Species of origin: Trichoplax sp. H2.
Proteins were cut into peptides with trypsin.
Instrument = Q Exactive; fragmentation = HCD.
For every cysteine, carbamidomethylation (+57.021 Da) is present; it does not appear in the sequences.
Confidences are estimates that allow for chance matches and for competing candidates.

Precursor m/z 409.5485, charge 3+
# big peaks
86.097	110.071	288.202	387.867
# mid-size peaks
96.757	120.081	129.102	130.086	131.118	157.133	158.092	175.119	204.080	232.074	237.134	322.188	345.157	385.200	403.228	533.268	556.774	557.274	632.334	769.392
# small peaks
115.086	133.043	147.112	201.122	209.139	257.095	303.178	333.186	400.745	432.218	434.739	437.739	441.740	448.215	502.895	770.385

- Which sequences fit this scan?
  ICALHVTEGAR
Match confidence: 99%
Alternative assignments: none

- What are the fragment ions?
  86.097 -> Imm-L/I, 110.071 -> Imm-H, 175.119 -> y1, 533.268 -> y5, 632.334 -> y6, 385.200 -> y7^2, 232.074 -> internal-CA, 769.392 -> y7, 557.274 -> y10^2, 204.080 -> internal-CA-CO, 322.188 -> internal-ALH, 237.134 -> internal-HV, 345.157 -> b3, 158.092 -> y1-NH3, 303.178 -> y3, 201.122 -> internal-VT, 432.218 -> y4, 209.139 -> internal-HV-CO, 441.740 -> y8^2, 133.043 -> Imm-C(cam)

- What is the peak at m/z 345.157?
  The peak at m/z 345.157 is the ion b3, which here means the first 3 residues (ICA), charge 1+.

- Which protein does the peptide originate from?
  Large ribosomal subunit protein uL15/eL18 domain-containing protein (TRIADDRAFT_52962, B3RMX6, Trichoplax adhaerens), residues 99 to 109.

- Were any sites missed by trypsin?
  There are none.